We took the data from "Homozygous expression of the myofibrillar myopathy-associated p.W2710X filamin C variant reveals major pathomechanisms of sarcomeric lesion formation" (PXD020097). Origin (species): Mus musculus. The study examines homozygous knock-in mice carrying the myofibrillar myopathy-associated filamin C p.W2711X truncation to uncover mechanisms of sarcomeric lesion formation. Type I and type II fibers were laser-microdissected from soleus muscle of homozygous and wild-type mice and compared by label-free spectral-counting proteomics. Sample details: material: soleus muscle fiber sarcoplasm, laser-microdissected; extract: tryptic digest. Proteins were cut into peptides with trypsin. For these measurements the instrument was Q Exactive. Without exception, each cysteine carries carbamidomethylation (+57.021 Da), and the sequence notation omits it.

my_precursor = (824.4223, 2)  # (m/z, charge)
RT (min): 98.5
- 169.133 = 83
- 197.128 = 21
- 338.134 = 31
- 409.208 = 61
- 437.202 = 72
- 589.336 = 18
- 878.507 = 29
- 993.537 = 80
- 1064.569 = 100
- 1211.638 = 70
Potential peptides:
- (pyro)-QEPVFADTNLYVLR	fairly high
Mass error: -0.2 ppm
Share of listed intensity explained: 97%
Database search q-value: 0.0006
From protein: Histone-lysine N-methyltransferase Smyd1 (Smyd1, P97443)
Position in protein: 339-352
Precursor neutral mass: 1646.830 Da
Residues whose order the peaks leave open: Q1-P3, T8-R14
Peak identities: internal PV-CO 169.133, internal PV 197.128, b3 338.134, a4 409.208, b4 437.202, y7 878.507, y8 993.537, y9 1064.569, y10 1211.638